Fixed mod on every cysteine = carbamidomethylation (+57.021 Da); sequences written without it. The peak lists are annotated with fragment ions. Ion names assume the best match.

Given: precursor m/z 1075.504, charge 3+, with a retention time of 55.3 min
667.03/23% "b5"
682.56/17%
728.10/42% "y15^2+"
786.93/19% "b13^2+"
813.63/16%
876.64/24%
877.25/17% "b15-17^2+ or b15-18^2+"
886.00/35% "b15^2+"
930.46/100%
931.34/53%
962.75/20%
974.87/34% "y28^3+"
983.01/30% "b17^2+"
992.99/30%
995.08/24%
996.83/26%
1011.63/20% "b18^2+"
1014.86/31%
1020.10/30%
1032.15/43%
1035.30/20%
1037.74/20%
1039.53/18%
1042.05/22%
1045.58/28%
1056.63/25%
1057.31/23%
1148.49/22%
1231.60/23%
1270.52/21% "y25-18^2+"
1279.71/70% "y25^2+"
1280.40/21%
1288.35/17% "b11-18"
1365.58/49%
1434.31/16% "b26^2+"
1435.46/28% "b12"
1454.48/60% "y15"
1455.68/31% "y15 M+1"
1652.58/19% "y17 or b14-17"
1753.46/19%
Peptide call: [Acetyl]-MEINHPDQLSVEHPTPPGDSSSLNQNGPGK - tentative, 60%

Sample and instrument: Protease used: trypsin. Precursor fragmentation: CID. Low-resolution MS/MS; allow 0.5 m/z on fragment masses.